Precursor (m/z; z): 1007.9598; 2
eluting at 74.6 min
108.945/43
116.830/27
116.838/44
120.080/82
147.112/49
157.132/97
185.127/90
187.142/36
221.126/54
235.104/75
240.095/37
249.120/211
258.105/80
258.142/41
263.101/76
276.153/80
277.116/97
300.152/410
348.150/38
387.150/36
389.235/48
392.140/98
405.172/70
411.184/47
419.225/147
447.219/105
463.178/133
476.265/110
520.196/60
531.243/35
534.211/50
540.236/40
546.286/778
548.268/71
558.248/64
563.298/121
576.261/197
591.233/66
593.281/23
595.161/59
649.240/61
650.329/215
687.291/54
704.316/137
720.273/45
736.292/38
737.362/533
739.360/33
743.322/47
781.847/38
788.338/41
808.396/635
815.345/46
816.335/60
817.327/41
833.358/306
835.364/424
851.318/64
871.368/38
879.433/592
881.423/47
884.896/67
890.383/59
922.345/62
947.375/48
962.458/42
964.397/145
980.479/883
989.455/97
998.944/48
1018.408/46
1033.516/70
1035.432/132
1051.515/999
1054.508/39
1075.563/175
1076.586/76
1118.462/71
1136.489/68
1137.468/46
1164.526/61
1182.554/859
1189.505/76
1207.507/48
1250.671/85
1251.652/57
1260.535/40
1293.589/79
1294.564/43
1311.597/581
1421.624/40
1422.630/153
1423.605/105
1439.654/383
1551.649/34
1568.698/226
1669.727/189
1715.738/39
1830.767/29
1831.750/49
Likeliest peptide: ALDFEQEMATAASSSSLEK (prob. 0.99)
Molecular formula: C84H135N21O34S
Explained intensity: 73%
Bond coverage: 17 of 18
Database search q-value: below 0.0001
Peptide ends: one end was not made by the enzyme
Residues whose order the peaks leave open: A1-L2
Ions assigned: F immonium (120.080); y1 (147.112); a2 (157.132); b2 (185.127); DF-CO internal (235.104); EQ-H2O internal (240.095); FE-CO internal (249.120); EQ internal (258.105); y2-H2O (258.142); DF internal (263.101); y2 (276.153); FE internal (277.116); b3 (300.152); EQE internal (387.150); y3 (389.235); DFE internal (392.140); FEQ internal (405.172); a4 (419.225); b4 (447.219); y4 (476.265); DFEQ internal (520.196); FEQE internal (534.211); a5 (548.268); b5-H2O (558.248); y5 (563.298); b5 (576.261); y6 (650.329); b6-NH3 (687.291); b6 (704.316); y7 (737.362); y8 (808.396); b7-H2O (815.345); b7-NH3 (816.335); b7 (833.358); y9 (879.433); b8-NH3 (947.375); b8 (964.397); y10 (980.479); p-H2O++ (998.944); b9-NH3 (1018.408); b9 (1035.432); y11 (1051.515); b10-H2O (1118.462); b10 (1136.489); y12 (1182.554); b11-H2O (1189.505); b11 (1207.507); b12-H2O (1260.535); y13-H2O (1293.589); y13-NH3 (1294.564); y13 (1311.597); y14-NH3 (1422.630); y14 (1439.654); y15 (1568.698)

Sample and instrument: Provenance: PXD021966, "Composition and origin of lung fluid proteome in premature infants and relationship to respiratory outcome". This sample is of Homo sapiens origin. Sample conditions: material: tracheal aspirate; clinical group: intubated premature infant with lung injury. The enzyme used for digestion was trypsin. MS2 spectra: HCD, acquired on Q Exactive.